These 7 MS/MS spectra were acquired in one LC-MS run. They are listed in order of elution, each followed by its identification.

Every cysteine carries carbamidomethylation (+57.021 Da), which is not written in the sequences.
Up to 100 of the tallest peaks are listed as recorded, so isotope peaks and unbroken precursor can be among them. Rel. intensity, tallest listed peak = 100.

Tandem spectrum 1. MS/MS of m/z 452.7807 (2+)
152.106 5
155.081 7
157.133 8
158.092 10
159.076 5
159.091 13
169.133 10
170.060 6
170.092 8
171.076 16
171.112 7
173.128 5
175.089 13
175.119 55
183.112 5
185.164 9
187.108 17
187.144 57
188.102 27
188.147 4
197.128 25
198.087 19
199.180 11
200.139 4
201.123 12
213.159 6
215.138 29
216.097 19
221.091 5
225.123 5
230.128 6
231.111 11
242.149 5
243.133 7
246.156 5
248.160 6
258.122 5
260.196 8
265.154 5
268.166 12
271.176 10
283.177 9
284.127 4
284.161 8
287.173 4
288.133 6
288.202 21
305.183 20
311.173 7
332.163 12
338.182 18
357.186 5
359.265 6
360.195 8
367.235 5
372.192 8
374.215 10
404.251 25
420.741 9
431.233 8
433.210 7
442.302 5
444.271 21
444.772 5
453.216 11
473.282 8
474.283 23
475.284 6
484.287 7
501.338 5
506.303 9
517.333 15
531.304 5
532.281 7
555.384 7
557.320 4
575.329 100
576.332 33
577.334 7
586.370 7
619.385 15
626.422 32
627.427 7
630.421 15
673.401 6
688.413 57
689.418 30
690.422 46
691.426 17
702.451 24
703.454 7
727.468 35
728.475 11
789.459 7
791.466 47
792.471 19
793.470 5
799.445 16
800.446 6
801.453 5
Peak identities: y2 +LK at 260.20, y3 +V at 359.27, y4 +M[Oxidation] at 506.30, y5 +L at 619.39, y6 +A at 690.42, y7 +T at 791.47, b2 +IT at 215.14, y4-CH4SO at 442.30, y5-CH4SO at 555.38, y6-CH4SO at 626.42, y6-NH3 at 673.40, y7-CH4SO at 727.47, b2-H2O at 197.13, b3-H2O at 268.17, a2 at 187.14, prec-NH3^2+ at 444.27, int ALM[Oxidation] at 332.16, int LM[Oxidation]V at 360.20, int ALM[Oxidation]V at 431.23, int TALM[Oxidation] at 433.21, a2 iso1 at 188.15, prec-NH3^2+ iso1 at 444.77, y6-CH4SO iso1 at 627.43, y6 iso1 at 691.43, y7-CH4SO iso1 at 728.48, y7 iso1 at 792.47, y7 iso2 at 793.47
Top candidate: ITALM[Oxidation]VLK, 99%
Elemental formula: C41H77N9O11S | Calculated monoisotopic mass: 903.5463 Da | Intensity explained: 33%
Likely interfering peptide: QFLIVGTK (2+), giving y2 at 248.16, y3 at 305.18, y4 at 404.25, y5 at 517.33, y6 at 630.42

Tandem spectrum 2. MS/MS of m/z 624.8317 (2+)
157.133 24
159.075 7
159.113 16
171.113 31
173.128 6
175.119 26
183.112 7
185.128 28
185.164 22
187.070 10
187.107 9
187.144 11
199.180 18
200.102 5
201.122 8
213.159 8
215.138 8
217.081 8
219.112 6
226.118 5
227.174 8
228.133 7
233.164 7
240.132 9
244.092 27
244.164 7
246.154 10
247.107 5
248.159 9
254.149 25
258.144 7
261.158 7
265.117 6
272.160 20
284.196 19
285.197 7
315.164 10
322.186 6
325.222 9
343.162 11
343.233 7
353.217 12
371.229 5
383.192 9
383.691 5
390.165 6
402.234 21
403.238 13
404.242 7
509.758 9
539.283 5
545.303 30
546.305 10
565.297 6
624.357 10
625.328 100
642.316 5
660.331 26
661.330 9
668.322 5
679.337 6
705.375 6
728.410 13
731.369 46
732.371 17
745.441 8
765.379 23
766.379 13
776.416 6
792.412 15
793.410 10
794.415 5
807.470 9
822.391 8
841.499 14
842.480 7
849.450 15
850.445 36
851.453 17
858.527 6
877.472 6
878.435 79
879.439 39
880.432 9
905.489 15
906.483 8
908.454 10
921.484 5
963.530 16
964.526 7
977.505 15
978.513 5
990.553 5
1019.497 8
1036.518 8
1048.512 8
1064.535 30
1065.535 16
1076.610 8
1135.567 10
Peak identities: y1 +R at 175.12, y2 +A at 246.15, y5 +GLE at 545.30, y6 +D at 660.33, y7 +A at 731.37, y8 +F at 878.44, y9 +V at 977.51, y10 +S at 1064.54, y11 +A at 1135.57, b2 +LA at 185.13, b3 +S at 272.16, b4 +V at 371.23, y6-H2O at 642.32, b3-H2O at 254.15, b4-H2O at 353.22, a2 at 157.13, a3 at 244.16, a4 at 343.23, int ASV-H2O at 240.13, int ADG at 244.09, int ASV at 258.14, y5 iso1 at 546.31, y6 iso1 at 661.33, y7 iso1 at 732.37, y8 iso1 at 879.44, y9 iso1 at 978.51, y10 iso1 at 1065.54
Top candidate: LASVFADGLEAR, 99%
Elemental formula: C55H89N15O18 | Calculated monoisotopic mass: 1247.6510 Da | Intensity explained: 40%

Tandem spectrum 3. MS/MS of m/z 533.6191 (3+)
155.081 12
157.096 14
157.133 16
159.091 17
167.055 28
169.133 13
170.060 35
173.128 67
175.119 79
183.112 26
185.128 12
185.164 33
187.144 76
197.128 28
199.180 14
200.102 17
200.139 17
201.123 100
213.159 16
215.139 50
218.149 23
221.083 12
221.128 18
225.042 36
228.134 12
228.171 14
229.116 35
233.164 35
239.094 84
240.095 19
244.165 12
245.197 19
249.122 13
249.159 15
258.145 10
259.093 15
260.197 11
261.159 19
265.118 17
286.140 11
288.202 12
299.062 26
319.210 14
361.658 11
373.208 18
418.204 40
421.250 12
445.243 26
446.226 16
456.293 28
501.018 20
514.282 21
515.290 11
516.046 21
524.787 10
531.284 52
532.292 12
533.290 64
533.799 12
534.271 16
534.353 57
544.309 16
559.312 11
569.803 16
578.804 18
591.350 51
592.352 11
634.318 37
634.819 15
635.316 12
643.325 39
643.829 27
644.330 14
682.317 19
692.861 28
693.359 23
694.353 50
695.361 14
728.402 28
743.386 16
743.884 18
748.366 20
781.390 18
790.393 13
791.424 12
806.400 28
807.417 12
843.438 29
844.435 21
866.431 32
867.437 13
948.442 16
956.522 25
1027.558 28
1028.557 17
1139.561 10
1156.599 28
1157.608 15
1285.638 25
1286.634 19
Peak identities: y2 +AK at 218.15, y5 +PYL at 591.35, y6 +H at 728.40, y7 +D at 843.44, y8 +L at 956.52, y9 +A at 1027.56, y9^2+ at 514.28, y10 +E at 1156.60, y10^2+ at 578.80, y11 +E at 1285.64, y12^2+ +V at 692.86, y13^2+ +T at 743.39, b2 +IT at 215.14, b6 at 643.33, y2-H2O at 200.14, y2-NH3 at 201.12, y10-NH3 at 1139.56, y10-H2O^2+ at 569.80, y11-H2O^2+ at 634.32, b2-H2O at 197.13, a2 at 187.14, int PYLA at 445.24, y5 iso1 at 592.35, y11-H2O^2+ iso1 at 634.82, y11-H2O^2+ iso2 at 635.32, b6 iso1 at 644.33, y12^2+ iso1 at 693.36, y13^2+ iso1 at 743.88, y7 iso1 at 844.44, y9 iso1 at 1028.56, y10 iso1 at 1157.61, y11 iso1 at 1286.63
Top candidate: ITVEEALDHPYLAK, 99%
Elemental formula: C73H115N17O23 | Calculated monoisotopic mass: 1597.8352 Da | Intensity explained: 36%

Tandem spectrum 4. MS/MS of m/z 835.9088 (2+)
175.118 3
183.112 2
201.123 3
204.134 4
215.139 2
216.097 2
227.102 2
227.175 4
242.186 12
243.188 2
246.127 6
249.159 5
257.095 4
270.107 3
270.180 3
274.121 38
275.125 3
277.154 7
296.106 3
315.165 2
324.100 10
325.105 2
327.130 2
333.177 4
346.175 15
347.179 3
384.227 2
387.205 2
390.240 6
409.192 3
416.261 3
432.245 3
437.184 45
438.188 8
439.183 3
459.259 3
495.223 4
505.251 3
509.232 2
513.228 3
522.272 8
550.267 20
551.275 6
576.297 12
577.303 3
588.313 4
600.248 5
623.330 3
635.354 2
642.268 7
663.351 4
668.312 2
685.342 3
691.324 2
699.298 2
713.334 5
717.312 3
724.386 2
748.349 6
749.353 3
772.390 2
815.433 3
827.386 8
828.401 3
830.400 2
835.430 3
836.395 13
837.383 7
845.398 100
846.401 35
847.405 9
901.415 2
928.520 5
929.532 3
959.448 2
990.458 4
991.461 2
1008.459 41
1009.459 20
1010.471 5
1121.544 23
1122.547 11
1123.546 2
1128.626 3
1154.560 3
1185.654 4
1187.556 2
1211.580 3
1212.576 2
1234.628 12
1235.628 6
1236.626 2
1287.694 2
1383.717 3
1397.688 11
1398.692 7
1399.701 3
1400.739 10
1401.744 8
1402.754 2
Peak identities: y2 +GK at 204.13, y3 +E at 333.18, y4 +V at 432.25, y6 +GS at 576.30, y7 +D at 691.32, y8 +G at 748.35, y9 +P at 845.40, y10 +Y at 1008.46, y11 +L at 1121.54, y12 +I at 1234.63, y13 +Y at 1397.69, b2 +IC at 274.12, b3 +Y at 437.18, b4 +I at 550.27, b5 +L at 663.35, y3-H2O at 315.17, y10-H2O at 990.46, a2 at 246.13, a3 at 409.19, a4 at 522.27, a5 at 635.35, prec-NH3^2+ at 827.39, int IL at 227.18, int YI-CO at 249.16, int PGD at 270.11, int YI at 277.15, int CY-CO at 296.11, int CY at 324.10, int PGDG at 327.13, int YIL at 390.24, int PGDGSV at 513.23, b2 iso1 at 275.13, int CY iso1 at 325.11, b3 iso1 at 438.19, b4 iso1 at 551.28, y6 iso1 at 577.30, y8 iso1 at 749.35, y9 iso1 at 846.40, y9 iso2 at 847.41, y10-H2O iso1 at 991.46, y10 iso1 at 1009.46, y10 iso2 at 1010.47, y11 iso1 at 1122.55, y11 iso2 at 1123.55, y12 iso1 at 1235.63, y12 iso2 at 1236.63, y13 iso1 at 1398.69, y13 iso2 at 1399.70
Top candidate: ICYILYPGDGSVEGK, 99%
Elemental formula: C75H115N17O24S | Calculated monoisotopic mass: 1669.8022 Da | Intensity explained: 72%

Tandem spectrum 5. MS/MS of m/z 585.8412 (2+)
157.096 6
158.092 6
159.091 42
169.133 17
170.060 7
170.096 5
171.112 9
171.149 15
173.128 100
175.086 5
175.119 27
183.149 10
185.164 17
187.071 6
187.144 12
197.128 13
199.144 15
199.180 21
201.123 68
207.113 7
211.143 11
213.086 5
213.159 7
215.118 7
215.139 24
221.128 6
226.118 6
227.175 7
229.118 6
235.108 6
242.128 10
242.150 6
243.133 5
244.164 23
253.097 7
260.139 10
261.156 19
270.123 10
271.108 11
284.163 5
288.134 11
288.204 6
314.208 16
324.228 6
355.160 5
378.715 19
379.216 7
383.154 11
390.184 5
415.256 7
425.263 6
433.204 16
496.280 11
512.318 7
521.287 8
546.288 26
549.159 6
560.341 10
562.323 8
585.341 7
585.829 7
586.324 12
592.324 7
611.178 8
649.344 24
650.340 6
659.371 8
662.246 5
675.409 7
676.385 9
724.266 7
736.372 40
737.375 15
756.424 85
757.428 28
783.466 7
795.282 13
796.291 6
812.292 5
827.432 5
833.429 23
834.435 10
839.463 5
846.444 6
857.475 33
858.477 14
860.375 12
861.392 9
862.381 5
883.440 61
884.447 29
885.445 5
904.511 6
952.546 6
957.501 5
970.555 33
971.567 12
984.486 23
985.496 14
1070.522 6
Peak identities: y2 +NK at 261.16, y4 +GD at 433.20, y5 +L at 546.29, y6 +I at 659.37, y7 +P at 756.42, y7^2+ at 378.72, y8 +T at 857.48, y9 +L at 970.56, b2 +SI at 201.12, b3 +L at 314.21, b4 +T at 415.26, y8-H2O at 839.46, y9-H2O at 952.55, a2 at 173.13, int PIL at 324.23, int PILGD at 496.28, y7^2+ iso1 at 379.22, y7 iso1 at 757.43, y8 iso1 at 858.48
Top candidate: SILTPILGDNK, 99%
Elemental formula: C52H91N13O17 | Calculated monoisotopic mass: 1169.6656 Da | Intensity explained: 36%

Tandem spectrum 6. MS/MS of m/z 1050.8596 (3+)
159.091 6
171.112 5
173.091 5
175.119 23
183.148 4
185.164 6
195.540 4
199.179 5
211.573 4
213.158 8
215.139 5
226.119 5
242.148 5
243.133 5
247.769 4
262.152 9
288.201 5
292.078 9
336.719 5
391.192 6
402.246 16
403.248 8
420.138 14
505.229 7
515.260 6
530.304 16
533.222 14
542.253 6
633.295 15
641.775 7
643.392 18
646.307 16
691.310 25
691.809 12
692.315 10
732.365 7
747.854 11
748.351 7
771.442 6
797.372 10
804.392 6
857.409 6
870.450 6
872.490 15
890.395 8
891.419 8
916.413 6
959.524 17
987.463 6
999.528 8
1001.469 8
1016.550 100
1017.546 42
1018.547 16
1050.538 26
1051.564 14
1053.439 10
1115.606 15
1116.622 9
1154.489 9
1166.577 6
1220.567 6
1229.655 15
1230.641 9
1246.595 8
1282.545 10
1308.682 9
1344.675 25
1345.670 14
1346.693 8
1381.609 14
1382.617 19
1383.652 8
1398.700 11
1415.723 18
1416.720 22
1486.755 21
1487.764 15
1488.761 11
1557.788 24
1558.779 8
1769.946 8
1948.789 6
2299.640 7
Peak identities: y1 +R at 175.12, y2 +I at 288.20, y3 +N at 402.25, y4 +Q at 530.30, y5 +L at 643.39, y6 +Q at 771.44, y7 +T at 872.49, y8 +S at 959.52, y9 +G at 1016.55, y10 +V at 1115.61, y11 +N at 1229.66, y12 +D at 1344.68, y13 +A at 1415.72, y14 +A at 1486.76, y15 +A at 1557.79, y17 +LV at 1769.95, b2 +MC at 292.08, b3 +Q at 420.14, b4 +L at 533.22, b5 +L at 646.31, b8 +DEY at 1053.44, b9 +T at 1154.49, b10 +Q at 1282.55, b11 +V at 1381.61, y9-NH3 at 999.53, y13-NH3 at 1398.70, int VA at 171.11, int VL-CO at 185.16, int VL at 213.16, int QL at 242.15, int CQLL at 515.26, y3 iso1 at 403.25, y9 iso1 at 1017.55, y9 iso2 at 1018.55, y12 iso1 at 1345.67, b11 iso1 at 1382.62, y13 iso1 at 1416.72, y14 iso1 at 1487.76, y14 iso2 at 1488.76, y15 iso1 at 1558.78
Top candidate: MCQLLDEYTQVLVAAADNVGSTQLQNIR, 99%
Elemental formula: C133H220N38O46S2 | Calculated monoisotopic mass: 3149.5485 Da | Intensity explained: 64% | Protein: 60S acidic ribosomal protein P0 (LOC104238905, A0A1U7XYU9) | Position in protein: 18-45

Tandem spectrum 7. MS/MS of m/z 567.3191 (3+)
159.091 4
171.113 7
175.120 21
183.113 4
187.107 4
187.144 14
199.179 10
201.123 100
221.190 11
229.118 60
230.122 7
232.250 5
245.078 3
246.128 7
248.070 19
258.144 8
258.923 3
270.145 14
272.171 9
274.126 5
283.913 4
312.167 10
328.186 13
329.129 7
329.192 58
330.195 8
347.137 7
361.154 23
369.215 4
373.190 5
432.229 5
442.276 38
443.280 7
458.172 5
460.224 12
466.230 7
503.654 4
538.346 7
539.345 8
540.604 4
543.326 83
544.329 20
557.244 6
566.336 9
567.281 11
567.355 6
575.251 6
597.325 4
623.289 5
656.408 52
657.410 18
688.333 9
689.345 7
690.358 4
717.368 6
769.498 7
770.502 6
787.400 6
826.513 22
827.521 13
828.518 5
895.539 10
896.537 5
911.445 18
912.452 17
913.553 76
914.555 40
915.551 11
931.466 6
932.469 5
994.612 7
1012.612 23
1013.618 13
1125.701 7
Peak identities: y1 +R at 175.12, y2 +P at 272.17, y3 +G at 329.19, y4 +I at 442.28, y5 +T at 543.33, y6 +L at 656.41, y7 +L at 769.50, y8 +G at 826.51, y9 +S at 913.55, y10 +V at 1012.61, y11 +L at 1125.70, b2 +DL at 229.12, b3 +V at 328.19, b5 +SC at 575.25, b6 +L at 688.33, b7 +V at 787.40, b9 +SG at 931.47, y3-NH3 at 312.17, y9-H2O at 895.54, y10-H2O at 994.61, b5-H2O at 557.24, a2 at 201.12, int GL at 171.11, int VS at 187.11, int SC at 248.07, int SGL at 258.14, int VSC-H2O at 329.13, int VSC at 347.14, int SCL at 361.15, int TIGP at 369.22, int CLV at 373.19, int LVSC at 460.22, b2 iso1 at 230.12, y3 iso1 at 330.20, y4 iso1 at 443.28, y5 iso1 at 544.33, y6 iso1 at 657.41, y7 iso1 at 770.50, y8 iso1 at 827.52, y8 iso2 at 828.52, y9-H2O iso1 at 896.54, y9 iso1 at 914.56, y9 iso2 at 915.55, b9 iso1 at 932.47, y10 iso1 at 1013.62
Top candidate: DLVSCLVSGLLTIGPR, 99%
Elemental formula: C74H130N20O23S | Calculated monoisotopic mass: 1698.9338 Da | Intensity explained: 81%

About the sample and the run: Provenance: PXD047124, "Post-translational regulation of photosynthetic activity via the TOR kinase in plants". The origin of the sample is Nicotiana benthamiana. Recorded for this sample: material: leaf; treatment: biotin labelling; time: 30 min; extract: streptavidin enrichment of biotinylated proteins. Protease for the digest: trypsin. Precursors were fragmented using HCD; instrument: Q Exactive.